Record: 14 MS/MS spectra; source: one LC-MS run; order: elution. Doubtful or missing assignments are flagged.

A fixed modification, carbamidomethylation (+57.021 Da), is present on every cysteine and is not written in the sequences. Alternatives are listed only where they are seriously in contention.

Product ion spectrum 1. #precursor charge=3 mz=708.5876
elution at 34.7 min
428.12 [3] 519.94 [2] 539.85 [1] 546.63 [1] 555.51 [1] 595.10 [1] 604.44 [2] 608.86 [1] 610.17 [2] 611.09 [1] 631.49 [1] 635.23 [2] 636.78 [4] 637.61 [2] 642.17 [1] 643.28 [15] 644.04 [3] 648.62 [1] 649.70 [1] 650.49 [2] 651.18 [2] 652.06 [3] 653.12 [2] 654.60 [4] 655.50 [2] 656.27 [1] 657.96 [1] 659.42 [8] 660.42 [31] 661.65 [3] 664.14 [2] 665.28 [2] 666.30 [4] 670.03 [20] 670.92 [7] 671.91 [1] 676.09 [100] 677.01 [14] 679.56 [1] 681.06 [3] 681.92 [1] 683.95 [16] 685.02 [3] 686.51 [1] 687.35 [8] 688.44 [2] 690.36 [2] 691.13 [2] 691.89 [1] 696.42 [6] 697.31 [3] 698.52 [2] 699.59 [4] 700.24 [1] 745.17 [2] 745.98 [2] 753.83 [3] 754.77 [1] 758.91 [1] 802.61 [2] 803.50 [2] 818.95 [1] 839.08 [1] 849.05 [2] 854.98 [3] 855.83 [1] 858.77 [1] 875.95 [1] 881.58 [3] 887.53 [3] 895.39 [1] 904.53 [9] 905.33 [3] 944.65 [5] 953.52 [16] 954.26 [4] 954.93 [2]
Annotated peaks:
y4	428.12
y18²⁺	953.52
b6	635.23
y14-H3PO4²⁺	696.42
y15-H3PO4²⁺	753.83
y18-H3PO4²⁺	904.53
b14-H3PO4²⁺	687.35
precursor-H3PO4³⁺	676.09
Proposed peptide: AM[Oxidation]GDEDS[Phospho]DESGGGS[Phospho]PKPSPK
Confidence: about even, 55%
Could also be: AM[Oxidation]GDEDSDES[Phospho]GGGS[Phospho]PKPSPK, less likely, 15%; AM[Oxidation]GDEDS[Phospho]DES[Phospho]GGGSPKPSPK, less likely, 10%
These differ only in where the modification sits.

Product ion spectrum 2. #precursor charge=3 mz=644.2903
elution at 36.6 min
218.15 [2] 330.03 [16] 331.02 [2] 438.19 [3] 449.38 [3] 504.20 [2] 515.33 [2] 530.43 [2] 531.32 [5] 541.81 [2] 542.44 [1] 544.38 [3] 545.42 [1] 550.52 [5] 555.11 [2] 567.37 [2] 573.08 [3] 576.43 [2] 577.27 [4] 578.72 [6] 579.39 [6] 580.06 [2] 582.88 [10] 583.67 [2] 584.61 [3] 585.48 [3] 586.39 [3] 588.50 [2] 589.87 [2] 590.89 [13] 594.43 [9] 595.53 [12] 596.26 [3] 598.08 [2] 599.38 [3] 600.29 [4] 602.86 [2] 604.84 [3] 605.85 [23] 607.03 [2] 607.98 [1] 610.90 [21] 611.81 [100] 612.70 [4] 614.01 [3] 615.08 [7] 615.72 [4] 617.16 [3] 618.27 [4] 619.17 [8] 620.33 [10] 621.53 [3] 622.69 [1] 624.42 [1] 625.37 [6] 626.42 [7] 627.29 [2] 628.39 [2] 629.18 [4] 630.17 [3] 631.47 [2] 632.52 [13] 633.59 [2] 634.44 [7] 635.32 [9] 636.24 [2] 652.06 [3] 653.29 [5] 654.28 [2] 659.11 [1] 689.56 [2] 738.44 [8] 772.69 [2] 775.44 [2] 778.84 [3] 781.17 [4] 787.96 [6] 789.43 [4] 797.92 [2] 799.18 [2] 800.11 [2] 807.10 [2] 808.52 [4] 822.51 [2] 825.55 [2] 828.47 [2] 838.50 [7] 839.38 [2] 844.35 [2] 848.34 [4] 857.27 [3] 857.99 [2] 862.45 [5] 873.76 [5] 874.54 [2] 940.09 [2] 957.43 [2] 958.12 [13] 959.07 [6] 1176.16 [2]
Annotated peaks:
y5	531.32
y11²⁺	590.89
y13²⁺	738.44
y14²⁺	787.96
y15²⁺	838.50
y3-NH3	330.03
y6-H3PO4	600.29
y11-H3PO4²⁺	541.81
y12-H3PO4²⁺	625.37
y15-H3PO4²⁺	789.43
b5-H2O	438.19
b7-H3PO4	653.29
b11-H3PO4²⁺	504.20
b13-H3PO4²⁺	652.06
precursor-H3PO4³⁺	611.81
b7-H3PO4 isotope	654.28
Proposed peptide: SPATVKS[Phospho]PGEAKS[Phospho]PSEAK
Confidence: highly likely, 95%

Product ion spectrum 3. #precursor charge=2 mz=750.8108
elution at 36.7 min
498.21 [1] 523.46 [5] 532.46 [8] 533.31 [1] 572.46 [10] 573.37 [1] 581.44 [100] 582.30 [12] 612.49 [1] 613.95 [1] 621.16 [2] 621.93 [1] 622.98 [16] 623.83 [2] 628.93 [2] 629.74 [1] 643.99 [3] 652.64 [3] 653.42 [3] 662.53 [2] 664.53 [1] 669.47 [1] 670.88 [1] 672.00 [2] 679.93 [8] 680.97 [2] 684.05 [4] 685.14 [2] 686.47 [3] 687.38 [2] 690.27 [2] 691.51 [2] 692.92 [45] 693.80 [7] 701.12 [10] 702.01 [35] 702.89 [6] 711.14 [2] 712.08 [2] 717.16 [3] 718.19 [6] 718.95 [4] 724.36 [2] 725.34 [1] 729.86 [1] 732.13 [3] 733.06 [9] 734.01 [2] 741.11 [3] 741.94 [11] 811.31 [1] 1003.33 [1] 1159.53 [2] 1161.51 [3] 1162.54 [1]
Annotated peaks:
y6	724.36
y10	1161.51
y10²⁺	581.44
y10-H3PO4²⁺	532.46
y10-H2O²⁺	572.46
y11-H3PO4²⁺	622.98
b11-H3PO4	1159.53
b12-H3PO4²⁺	628.93
precursor-H3PO4²⁺	702.01
precursor-H2O²⁺	741.94
y6 isotope	725.34
y10 isotope	1162.54
Proposed peptide: GTT[Phospho]PPRSPESS[Phospho]PK
Confidence: more likely than not, 70%
Could also be: GTT[Phospho]PPRSPES[Phospho]SPK, less likely, 15%
These differ only in where the modification sits.

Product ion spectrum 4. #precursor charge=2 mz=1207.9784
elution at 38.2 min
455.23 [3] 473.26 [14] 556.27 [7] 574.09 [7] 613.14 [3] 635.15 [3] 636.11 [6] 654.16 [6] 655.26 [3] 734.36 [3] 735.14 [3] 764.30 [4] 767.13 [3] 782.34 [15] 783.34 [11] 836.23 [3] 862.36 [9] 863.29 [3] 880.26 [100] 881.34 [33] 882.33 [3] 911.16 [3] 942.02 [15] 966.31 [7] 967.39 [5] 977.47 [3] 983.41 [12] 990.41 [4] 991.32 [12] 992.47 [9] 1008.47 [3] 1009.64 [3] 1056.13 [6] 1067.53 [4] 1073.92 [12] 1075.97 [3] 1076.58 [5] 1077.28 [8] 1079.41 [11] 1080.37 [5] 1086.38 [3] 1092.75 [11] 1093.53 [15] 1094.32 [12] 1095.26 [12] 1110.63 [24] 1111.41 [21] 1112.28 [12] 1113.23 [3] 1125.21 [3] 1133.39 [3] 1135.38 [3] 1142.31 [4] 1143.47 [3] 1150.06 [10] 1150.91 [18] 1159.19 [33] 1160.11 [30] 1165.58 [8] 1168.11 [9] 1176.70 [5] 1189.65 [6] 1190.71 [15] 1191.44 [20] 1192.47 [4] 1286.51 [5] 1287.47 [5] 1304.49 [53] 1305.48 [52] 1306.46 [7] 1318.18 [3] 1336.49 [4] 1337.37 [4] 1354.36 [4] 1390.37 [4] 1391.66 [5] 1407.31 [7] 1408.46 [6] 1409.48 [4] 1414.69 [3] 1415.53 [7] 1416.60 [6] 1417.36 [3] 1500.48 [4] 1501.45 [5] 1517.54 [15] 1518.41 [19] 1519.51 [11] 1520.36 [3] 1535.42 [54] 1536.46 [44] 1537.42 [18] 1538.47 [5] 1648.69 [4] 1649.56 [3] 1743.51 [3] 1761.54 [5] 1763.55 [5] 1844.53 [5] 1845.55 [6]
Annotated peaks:
y4	473.26
y5	654.16
y7	880.26
y8	1008.47
y9	1079.41
y11	1304.49
y14	1648.69
b6	767.13
b8	983.41
b11	1336.49
b12	1407.31
b13	1535.42
b15	1761.54
y4-H2O	455.23
y5-H3PO4	556.27
y7-H3PO4	782.34
y7-H2O	862.36
y8-H2O	990.41
y8-NH3	991.32
y11-H2O	1286.51
y12-H2O	1414.69
y12-NH3	1415.53
b5-H2O	635.15
b7-H2O	836.23
b8-NH3	966.31
b10-NH3	1191.44
b12-NH3	1390.37
b13-H2O	1517.54
b13-NH3	1518.41
b15-H2O	1743.51
b16-H3PO4	1844.53
precursor-H3PO4²⁺	1159.19
y5 isotope	655.26
y7 isotope	881.34
b8-NH3 isotope	967.39
y8-NH3 isotope	992.47
y9 isotope	1080.37
b10-NH3 isotope	1192.47
y11 isotope	1305.48
b11 isotope	1337.37
b12 isotope	1408.46
y12-NH3 isotope	1416.60
b13-NH3 isotope	1519.51
b13 isotope	1536.46
y14 isotope	1649.56
b16-H3PO4 isotope	1845.55
Proposed peptide: SEM[Oxidation]CENSEQPQAQPET[Phospho]PTQK
Confidence: highly likely, 95%

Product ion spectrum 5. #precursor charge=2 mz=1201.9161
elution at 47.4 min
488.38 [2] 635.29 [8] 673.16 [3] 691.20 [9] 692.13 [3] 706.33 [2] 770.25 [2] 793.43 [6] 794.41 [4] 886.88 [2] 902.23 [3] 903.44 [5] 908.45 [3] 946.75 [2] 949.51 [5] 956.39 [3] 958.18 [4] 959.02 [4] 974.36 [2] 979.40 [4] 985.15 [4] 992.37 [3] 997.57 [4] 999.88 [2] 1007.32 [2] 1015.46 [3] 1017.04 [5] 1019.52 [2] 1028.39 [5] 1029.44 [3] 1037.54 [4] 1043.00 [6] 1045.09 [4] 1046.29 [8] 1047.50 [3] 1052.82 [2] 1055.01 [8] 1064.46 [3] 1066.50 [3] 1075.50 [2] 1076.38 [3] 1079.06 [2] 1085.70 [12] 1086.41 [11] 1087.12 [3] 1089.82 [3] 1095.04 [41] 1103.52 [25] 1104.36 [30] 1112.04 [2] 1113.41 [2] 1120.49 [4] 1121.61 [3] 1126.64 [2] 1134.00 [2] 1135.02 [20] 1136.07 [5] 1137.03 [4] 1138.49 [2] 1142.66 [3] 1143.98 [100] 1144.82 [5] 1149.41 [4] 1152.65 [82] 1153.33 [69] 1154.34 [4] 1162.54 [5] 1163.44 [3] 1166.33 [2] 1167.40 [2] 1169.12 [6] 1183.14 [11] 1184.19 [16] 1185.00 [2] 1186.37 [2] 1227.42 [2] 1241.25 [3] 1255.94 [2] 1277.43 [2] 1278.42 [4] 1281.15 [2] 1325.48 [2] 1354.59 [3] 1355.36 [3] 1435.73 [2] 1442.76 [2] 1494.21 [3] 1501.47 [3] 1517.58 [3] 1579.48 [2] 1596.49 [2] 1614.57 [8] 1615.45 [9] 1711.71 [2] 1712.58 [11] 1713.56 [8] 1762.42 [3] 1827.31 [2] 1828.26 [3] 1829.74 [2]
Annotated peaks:
y4	488.38
y5	635.29
y6	706.33
y7	793.43
y8	908.45
y9	1075.50
y10	1162.54
y11	1277.43
y13	1501.47
y14	1615.45
y15	1712.58
y18²⁺	1007.32
y20²⁺	1086.41
y21²⁺	1166.33
b7	691.20
b9	902.23
y10-H3PO4	1064.46
y14-H3PO4	1517.58
y15-H3PO4	1614.57
b7-H2O	673.16
b8-H2O	770.25
b11-H3PO4	1028.39
precursor-H3PO4²⁺	1152.65
b7 isotope	692.13
y7 isotope	794.41
b11-H3PO4 isotope	1029.44
y10 isotope	1163.44
y15 isotope	1713.56
Proposed peptide: ACSAGEDPNGS[Phospho]DSS[Phospho]DSAFQNAR
Confidence: more likely than not, 80%
Could also be: ACSAGEDPNGS[Phospho]DS[Phospho]SDSAFQNAR, less likely, 15%
These differ only in where the modification sits.

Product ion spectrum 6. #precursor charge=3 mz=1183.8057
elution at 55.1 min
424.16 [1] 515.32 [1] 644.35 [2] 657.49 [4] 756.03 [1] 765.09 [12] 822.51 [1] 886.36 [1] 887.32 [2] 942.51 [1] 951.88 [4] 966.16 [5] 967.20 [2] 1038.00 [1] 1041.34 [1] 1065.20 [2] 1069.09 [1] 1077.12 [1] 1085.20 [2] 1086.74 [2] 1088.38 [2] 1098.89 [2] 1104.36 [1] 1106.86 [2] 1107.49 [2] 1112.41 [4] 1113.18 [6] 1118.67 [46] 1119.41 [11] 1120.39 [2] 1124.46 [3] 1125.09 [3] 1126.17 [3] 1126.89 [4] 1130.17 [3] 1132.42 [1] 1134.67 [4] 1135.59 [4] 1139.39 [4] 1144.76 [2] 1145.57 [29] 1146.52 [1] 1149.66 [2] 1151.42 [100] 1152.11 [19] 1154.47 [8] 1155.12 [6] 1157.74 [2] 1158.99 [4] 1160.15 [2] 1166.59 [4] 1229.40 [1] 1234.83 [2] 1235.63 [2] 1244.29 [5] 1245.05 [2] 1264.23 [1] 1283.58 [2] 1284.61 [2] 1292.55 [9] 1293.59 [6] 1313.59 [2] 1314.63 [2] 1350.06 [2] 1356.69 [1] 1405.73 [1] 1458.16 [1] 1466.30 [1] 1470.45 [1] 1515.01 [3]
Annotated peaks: none
Proposed peptide: unknown

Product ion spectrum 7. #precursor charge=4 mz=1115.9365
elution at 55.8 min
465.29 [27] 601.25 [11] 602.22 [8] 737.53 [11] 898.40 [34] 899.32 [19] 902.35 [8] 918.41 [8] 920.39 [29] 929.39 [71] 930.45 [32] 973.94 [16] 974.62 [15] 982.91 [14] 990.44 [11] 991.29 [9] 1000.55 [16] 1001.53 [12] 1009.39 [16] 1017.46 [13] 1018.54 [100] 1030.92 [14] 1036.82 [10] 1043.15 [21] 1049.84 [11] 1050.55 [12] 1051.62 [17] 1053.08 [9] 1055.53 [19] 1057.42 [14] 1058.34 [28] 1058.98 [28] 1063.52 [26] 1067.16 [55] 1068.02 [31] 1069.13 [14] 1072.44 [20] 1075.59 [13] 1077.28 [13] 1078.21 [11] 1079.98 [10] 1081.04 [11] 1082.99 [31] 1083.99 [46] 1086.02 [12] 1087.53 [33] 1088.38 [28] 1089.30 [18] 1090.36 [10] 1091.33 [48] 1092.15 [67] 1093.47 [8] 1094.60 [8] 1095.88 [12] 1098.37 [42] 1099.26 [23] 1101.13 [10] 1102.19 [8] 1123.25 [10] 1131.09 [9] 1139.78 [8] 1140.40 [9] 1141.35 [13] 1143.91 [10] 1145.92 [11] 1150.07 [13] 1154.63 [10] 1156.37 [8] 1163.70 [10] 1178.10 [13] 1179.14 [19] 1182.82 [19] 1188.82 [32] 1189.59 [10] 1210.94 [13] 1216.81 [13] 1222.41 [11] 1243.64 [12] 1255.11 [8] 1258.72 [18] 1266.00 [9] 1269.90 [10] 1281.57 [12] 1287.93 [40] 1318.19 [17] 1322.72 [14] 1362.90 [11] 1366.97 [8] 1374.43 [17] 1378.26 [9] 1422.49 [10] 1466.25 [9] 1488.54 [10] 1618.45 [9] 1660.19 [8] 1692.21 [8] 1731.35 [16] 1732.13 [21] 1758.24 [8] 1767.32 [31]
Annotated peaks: none
Proposed peptide: unidentified

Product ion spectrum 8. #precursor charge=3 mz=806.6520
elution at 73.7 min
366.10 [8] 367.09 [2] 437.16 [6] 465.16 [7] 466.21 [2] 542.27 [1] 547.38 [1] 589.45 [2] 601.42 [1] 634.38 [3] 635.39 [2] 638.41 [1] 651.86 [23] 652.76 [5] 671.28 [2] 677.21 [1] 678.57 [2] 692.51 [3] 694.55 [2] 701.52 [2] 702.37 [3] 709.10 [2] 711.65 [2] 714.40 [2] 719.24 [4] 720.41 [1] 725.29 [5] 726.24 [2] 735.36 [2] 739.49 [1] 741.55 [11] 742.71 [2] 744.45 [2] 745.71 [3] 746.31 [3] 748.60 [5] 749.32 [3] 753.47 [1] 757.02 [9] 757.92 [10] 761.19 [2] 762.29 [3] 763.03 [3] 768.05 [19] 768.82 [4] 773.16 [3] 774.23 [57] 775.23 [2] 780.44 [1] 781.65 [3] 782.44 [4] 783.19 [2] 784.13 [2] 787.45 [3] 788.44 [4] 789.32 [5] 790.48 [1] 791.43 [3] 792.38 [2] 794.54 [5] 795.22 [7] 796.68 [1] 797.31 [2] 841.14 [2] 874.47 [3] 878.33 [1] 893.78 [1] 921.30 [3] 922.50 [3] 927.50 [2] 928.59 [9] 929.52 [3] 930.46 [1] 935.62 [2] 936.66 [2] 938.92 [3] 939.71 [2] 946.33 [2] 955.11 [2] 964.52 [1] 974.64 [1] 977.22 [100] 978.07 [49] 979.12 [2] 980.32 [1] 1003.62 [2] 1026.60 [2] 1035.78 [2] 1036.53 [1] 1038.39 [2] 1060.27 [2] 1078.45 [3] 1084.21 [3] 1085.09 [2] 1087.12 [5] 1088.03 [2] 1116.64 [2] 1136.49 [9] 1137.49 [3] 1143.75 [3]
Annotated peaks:
y5	634.38
y6	797.31
y11²⁺	702.37
y14²⁺	874.47
y15²⁺	938.92
b8	928.59
b19²⁺	1136.49
precursor-H3PO4³⁺	774.23
b8 isotope	929.52
Proposed peptide: VAELEEEQSQGS[Phospho]SS[Phospho]YSDWVK
Confidence: less likely, 35%
Could also be: VAELEEEQS[Phospho]QGSSS[Phospho]YSDWVK, less likely, 15%; VAELEEEQSQGS[Phospho]S[Phospho]SYSDWVK, less likely, 15%; VAELEEEQSQGSS[Phospho]S[Phospho]YSDWVK, less likely, 10%
These differ only in where the modification sits.

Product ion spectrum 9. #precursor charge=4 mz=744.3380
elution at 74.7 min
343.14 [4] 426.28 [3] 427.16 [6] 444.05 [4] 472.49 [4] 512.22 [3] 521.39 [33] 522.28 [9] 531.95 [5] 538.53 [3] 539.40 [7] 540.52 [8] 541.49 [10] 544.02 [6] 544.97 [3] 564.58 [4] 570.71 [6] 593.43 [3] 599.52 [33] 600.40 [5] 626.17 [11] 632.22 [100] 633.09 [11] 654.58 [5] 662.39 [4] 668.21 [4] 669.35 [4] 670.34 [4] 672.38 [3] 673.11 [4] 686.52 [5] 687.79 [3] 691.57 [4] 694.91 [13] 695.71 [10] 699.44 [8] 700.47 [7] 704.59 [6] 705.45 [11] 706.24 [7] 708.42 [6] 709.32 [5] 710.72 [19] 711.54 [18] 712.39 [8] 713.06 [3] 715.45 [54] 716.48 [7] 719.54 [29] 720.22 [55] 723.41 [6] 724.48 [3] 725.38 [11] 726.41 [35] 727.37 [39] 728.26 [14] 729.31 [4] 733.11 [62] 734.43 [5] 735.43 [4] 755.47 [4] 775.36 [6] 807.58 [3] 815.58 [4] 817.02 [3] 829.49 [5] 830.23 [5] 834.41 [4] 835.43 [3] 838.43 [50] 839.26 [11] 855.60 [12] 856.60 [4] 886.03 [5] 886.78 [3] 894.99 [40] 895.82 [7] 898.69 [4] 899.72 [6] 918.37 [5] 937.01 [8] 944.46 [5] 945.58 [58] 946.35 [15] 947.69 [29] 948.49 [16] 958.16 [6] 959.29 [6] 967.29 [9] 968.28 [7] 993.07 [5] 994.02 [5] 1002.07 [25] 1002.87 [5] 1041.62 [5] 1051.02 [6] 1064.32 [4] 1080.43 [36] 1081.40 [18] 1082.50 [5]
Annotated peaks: none
Proposed peptide: no confident match

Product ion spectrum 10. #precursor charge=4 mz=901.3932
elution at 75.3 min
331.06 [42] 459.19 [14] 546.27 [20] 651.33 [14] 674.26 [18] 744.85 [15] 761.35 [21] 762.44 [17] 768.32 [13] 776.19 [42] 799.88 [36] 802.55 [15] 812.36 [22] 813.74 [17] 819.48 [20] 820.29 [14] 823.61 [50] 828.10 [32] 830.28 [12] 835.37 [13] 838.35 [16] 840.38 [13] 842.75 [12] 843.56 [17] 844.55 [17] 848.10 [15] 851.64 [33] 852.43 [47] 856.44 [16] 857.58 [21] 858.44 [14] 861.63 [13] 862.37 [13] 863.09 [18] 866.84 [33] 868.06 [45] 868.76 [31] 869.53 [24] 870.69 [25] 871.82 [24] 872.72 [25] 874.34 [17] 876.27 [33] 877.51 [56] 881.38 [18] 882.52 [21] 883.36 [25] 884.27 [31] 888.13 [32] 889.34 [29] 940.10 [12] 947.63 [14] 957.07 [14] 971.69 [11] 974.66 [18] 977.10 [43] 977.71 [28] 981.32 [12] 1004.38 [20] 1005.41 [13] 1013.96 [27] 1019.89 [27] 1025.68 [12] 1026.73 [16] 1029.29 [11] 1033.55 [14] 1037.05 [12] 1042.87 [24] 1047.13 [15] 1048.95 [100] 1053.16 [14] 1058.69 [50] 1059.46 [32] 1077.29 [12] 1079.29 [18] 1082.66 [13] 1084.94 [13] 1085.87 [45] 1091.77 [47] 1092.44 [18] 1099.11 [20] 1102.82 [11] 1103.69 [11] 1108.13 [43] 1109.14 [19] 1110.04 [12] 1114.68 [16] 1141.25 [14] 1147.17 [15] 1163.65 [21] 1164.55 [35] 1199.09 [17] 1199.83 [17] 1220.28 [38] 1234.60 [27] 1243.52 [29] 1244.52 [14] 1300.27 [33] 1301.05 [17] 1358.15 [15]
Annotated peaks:
y3	331.06
y4	459.19
y5	546.27
y6	674.26
y7	761.35
y9	1004.38
b8	874.34
b18²⁺	1058.69
b19²⁺	1108.13
b20²⁺	1164.55
b22²⁺	1243.52
b23²⁺	1300.27
b8-H2O	856.44
y9 isotope	1005.41
Proposed peptide: EM[Oxidation]PGSNIES[Phospho]S[Phospho]PEVEERPAVLSALDQSQSQPSK
Confidence: more likely than not, 80%
Could also be: EM[Oxidation]PGS[Phospho]NIESS[Phospho]PEVEERPAVLSALDQSQSQPSK, less likely, 10%
These differ only in where the modification sits.

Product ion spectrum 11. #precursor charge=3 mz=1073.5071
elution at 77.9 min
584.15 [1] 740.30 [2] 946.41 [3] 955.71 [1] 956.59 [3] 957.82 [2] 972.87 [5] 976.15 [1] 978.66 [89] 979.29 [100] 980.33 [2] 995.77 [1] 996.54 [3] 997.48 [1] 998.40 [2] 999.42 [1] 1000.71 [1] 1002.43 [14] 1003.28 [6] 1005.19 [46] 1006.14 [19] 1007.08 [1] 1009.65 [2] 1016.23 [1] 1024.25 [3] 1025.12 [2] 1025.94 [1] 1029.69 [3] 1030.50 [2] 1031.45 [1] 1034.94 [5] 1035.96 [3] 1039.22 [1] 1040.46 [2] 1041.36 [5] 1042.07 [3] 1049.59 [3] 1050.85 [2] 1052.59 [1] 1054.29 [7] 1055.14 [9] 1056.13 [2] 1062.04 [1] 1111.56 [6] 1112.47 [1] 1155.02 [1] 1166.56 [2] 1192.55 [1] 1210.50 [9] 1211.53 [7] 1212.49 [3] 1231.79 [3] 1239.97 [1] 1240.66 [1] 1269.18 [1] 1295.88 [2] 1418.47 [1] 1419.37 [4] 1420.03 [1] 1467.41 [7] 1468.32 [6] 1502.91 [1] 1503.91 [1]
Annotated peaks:
y18²⁺	1005.19
y26²⁺	1467.41
y26³⁺	978.66
y27³⁺	1002.43
b10	1111.56
b11	1210.50
b10 isotope	1112.47
b11 isotope	1211.53
Proposed peptide: DVAPPMEEEIVPGNDTTS[Phospho]PKETETTLPIK
Confidence: more likely than not, 70%
Could also be: DVAPPMEEEIVPGNDTT[Phospho]SPKETETTLPIK, less likely, 10%; DVAPPMEEEIVPGNDT[Phospho]TSPKETETTLPIK, less likely, 5%
These differ only in where the modification sits.

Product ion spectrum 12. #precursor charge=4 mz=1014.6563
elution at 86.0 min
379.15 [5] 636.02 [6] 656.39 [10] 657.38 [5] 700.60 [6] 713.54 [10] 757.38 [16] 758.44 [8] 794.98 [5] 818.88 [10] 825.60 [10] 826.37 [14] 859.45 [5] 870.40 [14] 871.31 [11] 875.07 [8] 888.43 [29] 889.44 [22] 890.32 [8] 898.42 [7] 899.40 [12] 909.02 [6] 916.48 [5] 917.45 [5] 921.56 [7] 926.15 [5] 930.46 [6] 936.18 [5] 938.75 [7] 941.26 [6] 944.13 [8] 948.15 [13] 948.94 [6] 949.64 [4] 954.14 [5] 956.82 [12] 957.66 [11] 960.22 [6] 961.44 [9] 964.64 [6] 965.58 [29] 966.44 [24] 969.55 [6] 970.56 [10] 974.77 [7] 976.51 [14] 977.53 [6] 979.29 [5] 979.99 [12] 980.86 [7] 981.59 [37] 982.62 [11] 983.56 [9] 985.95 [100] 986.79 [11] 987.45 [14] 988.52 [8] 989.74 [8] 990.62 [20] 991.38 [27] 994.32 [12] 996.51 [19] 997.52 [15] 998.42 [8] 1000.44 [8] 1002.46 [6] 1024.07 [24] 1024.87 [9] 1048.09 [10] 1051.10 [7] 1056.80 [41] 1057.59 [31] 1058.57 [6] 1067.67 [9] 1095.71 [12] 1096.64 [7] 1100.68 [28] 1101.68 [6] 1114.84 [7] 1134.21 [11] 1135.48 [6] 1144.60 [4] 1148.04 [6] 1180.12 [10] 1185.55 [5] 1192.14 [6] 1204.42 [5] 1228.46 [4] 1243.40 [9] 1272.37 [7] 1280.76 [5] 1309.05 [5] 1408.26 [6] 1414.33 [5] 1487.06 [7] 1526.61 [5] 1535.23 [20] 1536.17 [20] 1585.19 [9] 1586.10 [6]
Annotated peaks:
y6	656.39
y7	757.38
y8	888.43
y9	987.45
b8	930.46
b12²⁺	713.54
b19²⁺	1095.71
b26²⁺	1535.23
y8-H2O	870.40
y9-H2O	969.55
y6 isotope	657.38
y7 isotope	758.44
y9 isotope	988.52
Proposed peptide: IDEPNTPYHNMIGDDEDAYS[Phospho]DS[Phospho]EGNEVMTPDILAK
Confidence: less likely, 35%
Could also be: IDEPNT[Phospho]PYHNMIGDDEDAYSDS[Phospho]EGNEVMTPDILAK, less likely, 15%; IDEPNT[Phospho]PYHNMIGDDEDAYS[Phospho]DSEGNEVMTPDILAK, less likely, 15%
These differ only in where the modification sits.

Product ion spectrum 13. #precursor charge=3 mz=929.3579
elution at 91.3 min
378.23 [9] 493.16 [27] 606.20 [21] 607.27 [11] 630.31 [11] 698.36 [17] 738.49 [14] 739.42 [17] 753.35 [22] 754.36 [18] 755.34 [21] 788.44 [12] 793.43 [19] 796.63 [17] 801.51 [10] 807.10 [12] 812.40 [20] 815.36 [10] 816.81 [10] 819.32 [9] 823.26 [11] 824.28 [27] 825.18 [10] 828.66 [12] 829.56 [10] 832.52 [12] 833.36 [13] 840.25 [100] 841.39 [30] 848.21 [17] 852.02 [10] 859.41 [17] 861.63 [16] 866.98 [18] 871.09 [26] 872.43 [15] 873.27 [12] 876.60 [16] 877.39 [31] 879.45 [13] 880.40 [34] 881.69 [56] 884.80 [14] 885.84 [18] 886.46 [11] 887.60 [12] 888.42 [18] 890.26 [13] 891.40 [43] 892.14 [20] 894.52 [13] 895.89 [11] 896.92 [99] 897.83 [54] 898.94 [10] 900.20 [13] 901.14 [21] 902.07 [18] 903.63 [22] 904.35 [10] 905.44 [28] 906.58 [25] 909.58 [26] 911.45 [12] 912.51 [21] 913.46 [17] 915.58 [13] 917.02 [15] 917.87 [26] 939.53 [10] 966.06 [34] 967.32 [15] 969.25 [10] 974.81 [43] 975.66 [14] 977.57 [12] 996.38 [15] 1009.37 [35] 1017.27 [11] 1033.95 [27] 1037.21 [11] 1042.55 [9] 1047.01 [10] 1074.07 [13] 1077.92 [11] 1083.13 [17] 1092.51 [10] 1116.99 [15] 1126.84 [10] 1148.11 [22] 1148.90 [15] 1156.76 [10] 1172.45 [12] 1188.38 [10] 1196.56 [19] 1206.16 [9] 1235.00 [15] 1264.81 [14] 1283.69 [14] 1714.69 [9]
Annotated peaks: none
Proposed peptide: no reliable match

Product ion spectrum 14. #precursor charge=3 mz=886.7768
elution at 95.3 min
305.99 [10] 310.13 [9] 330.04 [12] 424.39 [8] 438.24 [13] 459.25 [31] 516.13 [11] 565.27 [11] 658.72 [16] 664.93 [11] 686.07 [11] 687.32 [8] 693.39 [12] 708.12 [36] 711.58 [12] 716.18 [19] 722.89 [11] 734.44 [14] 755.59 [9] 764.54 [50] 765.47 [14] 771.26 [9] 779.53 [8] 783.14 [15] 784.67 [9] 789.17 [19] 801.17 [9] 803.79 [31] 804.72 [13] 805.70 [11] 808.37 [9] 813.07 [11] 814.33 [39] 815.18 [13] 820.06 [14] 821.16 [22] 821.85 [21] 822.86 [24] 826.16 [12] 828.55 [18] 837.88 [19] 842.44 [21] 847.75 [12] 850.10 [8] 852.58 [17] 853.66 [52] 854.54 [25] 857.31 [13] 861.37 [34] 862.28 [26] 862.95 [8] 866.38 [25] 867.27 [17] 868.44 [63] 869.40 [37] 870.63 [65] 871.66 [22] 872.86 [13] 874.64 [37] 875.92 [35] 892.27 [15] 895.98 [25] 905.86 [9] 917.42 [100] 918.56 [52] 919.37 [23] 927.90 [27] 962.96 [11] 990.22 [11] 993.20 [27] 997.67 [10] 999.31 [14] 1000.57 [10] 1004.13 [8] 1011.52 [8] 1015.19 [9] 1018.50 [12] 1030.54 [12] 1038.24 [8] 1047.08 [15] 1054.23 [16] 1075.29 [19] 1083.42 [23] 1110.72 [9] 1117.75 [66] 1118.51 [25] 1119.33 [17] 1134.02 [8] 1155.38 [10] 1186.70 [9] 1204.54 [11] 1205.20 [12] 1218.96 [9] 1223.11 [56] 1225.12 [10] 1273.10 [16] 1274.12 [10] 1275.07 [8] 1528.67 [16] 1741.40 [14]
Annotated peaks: none
Proposed peptide: unknown

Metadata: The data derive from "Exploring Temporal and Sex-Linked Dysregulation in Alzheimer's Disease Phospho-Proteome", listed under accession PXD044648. The sample was prepared from Mus musculus. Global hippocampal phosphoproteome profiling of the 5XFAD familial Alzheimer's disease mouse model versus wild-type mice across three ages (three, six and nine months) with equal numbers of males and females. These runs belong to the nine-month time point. The sample: material: hippocampus; time: 9 months of age; extract: TiO2-enriched phosphopeptides. Digestion enzyme: trypsin. Instrument: LTQ Orbitrap Elite; fragmentation: CID. Fragment tolerance: 0.5 m/z.